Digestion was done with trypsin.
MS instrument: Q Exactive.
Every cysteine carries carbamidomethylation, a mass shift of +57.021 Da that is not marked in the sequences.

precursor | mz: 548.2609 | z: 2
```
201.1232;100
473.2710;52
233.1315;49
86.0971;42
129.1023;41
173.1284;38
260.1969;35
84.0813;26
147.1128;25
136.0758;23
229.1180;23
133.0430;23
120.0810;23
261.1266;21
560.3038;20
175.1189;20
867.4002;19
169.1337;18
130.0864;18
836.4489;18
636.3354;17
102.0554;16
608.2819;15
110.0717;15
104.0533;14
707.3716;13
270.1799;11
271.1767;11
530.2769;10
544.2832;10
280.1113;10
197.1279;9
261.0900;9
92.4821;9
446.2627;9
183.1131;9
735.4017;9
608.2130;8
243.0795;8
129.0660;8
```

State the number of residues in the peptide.
9 residues in total.

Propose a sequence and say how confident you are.
VECFNADLK, near certain

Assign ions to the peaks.
a2 201.12, imm. L/I 86.10, y1-H2O 129.10, y2 260.20, imm. K-NH3 84.08, y1 147.11, b2 229.12, imm. C(cam) 133.04, imm. F 120.08, y5 560.30, y7 867.40, y1-NH3 130.09, imm. E 102.06, y6 707.37, y4 446.26

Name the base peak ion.
Identity of m/z 201.1232: a2 - the first 2 residues (VE), charge 1+, minus CO.

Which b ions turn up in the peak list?
b2.

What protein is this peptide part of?
Sorting nexin-30 (snx30, A0A8P4KTD8), residues 375 to 383.

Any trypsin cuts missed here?
The peptide contains none.